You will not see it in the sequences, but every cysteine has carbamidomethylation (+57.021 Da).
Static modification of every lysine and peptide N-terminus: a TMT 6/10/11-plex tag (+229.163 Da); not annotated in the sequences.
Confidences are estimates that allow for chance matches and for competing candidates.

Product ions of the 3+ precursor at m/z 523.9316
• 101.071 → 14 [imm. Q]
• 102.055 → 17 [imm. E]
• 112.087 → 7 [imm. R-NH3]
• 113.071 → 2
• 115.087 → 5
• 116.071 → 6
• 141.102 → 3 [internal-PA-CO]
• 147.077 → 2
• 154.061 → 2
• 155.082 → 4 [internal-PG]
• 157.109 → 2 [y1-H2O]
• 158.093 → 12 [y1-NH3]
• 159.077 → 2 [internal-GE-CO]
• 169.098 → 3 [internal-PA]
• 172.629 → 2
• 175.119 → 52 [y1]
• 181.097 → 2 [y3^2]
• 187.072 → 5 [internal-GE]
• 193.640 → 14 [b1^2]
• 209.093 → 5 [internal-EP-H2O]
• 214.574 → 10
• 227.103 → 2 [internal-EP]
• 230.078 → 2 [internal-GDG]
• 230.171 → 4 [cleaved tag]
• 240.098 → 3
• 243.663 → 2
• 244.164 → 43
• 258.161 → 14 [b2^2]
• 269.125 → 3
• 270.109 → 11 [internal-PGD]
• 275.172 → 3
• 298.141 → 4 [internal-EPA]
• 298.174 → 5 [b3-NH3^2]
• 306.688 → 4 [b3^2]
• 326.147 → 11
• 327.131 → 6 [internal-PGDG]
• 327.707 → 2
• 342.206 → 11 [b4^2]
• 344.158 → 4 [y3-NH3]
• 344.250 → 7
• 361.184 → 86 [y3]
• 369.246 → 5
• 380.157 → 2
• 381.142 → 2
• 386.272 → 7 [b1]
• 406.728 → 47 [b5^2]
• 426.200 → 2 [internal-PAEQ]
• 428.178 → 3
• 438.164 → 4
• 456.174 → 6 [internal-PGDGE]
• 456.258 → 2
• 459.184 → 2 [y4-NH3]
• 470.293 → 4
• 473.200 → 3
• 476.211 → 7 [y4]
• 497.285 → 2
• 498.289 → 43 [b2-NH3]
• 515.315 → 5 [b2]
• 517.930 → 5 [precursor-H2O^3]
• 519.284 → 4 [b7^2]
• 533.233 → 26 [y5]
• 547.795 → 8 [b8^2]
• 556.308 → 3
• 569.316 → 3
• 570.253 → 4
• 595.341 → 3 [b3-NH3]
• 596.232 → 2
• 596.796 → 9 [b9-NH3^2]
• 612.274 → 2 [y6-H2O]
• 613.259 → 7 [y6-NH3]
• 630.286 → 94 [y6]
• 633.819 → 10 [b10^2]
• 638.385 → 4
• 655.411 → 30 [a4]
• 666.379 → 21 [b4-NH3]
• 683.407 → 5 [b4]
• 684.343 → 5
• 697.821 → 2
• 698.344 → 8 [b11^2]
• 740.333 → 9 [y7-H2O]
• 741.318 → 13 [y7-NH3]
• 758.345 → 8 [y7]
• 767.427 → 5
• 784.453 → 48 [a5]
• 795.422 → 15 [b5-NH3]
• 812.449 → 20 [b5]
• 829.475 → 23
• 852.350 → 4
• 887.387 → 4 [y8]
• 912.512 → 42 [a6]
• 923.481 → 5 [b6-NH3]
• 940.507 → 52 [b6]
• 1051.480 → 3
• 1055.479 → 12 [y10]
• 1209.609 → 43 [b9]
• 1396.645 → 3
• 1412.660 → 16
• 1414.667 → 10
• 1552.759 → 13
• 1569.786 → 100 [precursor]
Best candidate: REPAEQPGDGER
ID confidence: 0.99
Alternatives: none in contention
Elemental formula: C61[13C]4H105N20[15N]O24 | Calculated monoisotopic mass: 1568.7746 Da | Error: -1.0 ppm | Explained intensity: 82% | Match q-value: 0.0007 | Measured neutral mass: 1568.773 Da | Order not fixed by the main ion series: none

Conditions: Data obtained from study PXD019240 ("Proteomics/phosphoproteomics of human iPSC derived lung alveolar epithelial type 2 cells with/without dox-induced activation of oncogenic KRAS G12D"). The origin of the sample is Homo sapiens. Experimental condition: strain: iPSC line with NKX2-1 GFP and SFTPC tdTomato reporters; material: iPSC-derived alveolar epithelial type 2 cells; genotype: doxycycline-inducible KRAS G12D in AAVS1; extract: whole proteome; tmt mix: doxycycline vs vehicle. Protease used: trypsin. Spectra from Q Exactive HF-X. Multiply charged fragments may be listed at their singly charged m/z, since the data were charge-deconvoluted.